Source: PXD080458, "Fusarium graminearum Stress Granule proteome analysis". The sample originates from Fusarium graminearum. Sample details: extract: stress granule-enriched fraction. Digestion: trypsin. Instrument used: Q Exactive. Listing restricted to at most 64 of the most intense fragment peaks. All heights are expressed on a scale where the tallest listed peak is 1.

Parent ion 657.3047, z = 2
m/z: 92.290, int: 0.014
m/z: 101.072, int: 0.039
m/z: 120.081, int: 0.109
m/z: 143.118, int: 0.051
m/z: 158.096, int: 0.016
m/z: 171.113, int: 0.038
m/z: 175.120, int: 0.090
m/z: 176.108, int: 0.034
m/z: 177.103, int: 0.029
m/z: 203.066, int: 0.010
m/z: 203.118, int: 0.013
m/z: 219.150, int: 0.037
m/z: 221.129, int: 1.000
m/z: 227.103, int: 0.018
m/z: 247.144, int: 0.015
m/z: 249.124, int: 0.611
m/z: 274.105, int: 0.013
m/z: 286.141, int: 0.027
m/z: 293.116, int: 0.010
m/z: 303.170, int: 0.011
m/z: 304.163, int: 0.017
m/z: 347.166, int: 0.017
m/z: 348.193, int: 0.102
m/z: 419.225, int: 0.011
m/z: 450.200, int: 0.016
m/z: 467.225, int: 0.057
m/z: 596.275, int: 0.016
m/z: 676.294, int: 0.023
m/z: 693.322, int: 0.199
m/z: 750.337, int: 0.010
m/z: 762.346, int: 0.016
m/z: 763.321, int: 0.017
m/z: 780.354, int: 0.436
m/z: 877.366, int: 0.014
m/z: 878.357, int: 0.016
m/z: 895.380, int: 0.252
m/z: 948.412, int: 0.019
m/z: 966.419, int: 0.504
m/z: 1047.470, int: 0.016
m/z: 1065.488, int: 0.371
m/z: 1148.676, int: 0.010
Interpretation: TFVADSPEYER [confident]
Precursor mass error: +1.0 ppm
Backbone bonds with an ion: 9 of 10
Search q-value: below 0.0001
Taxon: Gibberella zeae
Precursor neutral mass: 1312.595 Da
Explained peaks:
m/z: 92.290, int: 0.014, ion: n/a
m/z: 101.072, int: 0.039, ion: n/a
m/z: 120.081, int: 0.109, ion: imm. F
m/z: 143.118, int: 0.051, ion: int. VA-CO
m/z: 158.096, int: 0.016, ion: n/a
m/z: 171.113, int: 0.038, ion: int. VA
m/z: 175.120, int: 0.090, ion: y1
m/z: 176.108, int: 0.034, ion: n/a
m/z: 177.103, int: 0.029, ion: n/a
m/z: 203.066, int: 0.010, ion: int. DS
m/z: 203.118, int: 0.013, ion: n/a
m/z: 219.150, int: 0.037, ion: int. FV-CO
m/z: 221.129, int: 1.000, ion: a2
m/z: 227.103, int: 0.018, ion: int. PE
m/z: 247.144, int: 0.015, ion: int. FV
m/z: 249.124, int: 0.611, ion: b2
m/z: 274.105, int: 0.013, ion: int. ADS
m/z: 286.141, int: 0.027, ion: int. VAD
m/z: 293.116, int: 0.010, ion: int. EY
m/z: 303.170, int: 0.011, ion: n/a
m/z: 304.163, int: 0.017, ion: y2
m/z: 347.166, int: 0.017, ion: y5²⁺
m/z: 348.193, int: 0.102, ion: b3
m/z: 419.225, int: 0.011, ion: b4
m/z: 450.200, int: 0.016, ion: y3-NH3
m/z: 467.225, int: 0.057, ion: y3
m/z: 596.275, int: 0.016, ion: y4
m/z: 676.294, int: 0.023, ion: y5-NH3
m/z: 693.322, int: 0.199, ion: y5
m/z: 750.337, int: 0.010, ion: n/a
m/z: 762.346, int: 0.016, ion: y6-H2O
m/z: 763.321, int: 0.017, ion: y6-NH3
m/z: 780.354, int: 0.436, ion: y6
m/z: 877.366, int: 0.014, ion: y7-H2O
m/z: 878.357, int: 0.016, ion: y7-NH3
m/z: 895.380, int: 0.252, ion: y7
m/z: 948.412, int: 0.019, ion: y8-H2O
m/z: 966.419, int: 0.504, ion: y8
m/z: 1047.470, int: 0.016, ion: y9-H2O
m/z: 1065.488, int: 0.371, ion: y9
m/z: 1148.676, int: 0.010, ion: n/a